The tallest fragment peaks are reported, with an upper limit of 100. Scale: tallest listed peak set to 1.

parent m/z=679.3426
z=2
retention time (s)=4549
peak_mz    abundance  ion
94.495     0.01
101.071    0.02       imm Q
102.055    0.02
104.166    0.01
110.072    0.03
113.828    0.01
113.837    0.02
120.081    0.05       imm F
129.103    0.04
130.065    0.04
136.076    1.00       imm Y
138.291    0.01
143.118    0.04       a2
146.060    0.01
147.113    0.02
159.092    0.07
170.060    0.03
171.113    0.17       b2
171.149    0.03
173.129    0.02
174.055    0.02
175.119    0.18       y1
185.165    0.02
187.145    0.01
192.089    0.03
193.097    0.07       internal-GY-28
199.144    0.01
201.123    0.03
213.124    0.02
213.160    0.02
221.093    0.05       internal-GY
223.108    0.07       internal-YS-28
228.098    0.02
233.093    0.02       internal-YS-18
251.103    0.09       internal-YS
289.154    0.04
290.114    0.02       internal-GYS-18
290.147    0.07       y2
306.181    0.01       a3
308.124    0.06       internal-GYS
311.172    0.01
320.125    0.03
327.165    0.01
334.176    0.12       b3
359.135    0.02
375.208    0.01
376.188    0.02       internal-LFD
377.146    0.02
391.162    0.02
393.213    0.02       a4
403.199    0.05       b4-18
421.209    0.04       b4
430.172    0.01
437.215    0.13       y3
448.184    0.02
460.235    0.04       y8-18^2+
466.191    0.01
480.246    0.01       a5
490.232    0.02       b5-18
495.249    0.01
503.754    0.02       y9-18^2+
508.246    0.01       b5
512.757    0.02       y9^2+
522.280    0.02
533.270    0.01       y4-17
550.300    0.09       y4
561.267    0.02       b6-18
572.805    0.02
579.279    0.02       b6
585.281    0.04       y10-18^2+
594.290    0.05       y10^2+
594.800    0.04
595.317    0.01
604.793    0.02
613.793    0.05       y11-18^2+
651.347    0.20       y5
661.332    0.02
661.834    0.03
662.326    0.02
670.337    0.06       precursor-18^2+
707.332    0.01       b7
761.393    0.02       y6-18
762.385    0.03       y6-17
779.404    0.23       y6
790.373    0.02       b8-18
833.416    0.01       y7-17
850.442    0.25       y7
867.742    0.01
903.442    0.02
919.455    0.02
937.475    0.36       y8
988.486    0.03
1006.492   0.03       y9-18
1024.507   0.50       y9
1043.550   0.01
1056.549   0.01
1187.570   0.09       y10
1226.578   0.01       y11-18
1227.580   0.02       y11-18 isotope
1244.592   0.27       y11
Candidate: IGYSSAQTLFDR, probability 99%
Mods: none
Formula: C60H92N16O20
Error: +2.4 ppm
Cleavages seen: 11 of 11
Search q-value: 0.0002
Measured neutral mass: 1356.671 Da
Order taken from the database: none

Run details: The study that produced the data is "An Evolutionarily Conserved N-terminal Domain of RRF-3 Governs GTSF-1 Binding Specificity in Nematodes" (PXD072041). Species in the dataset: Caenorhabditis briggsae and Pristionchus pacificus. Conditions of this sample: material: whole animals (gravid adults); genotype: wild type; treatment: IgG control (rabbit IgG); time: adult; extract: immunoprecipitation. The digestion used trypsin. These are HCD spectra acquired on Q Exactive Plus.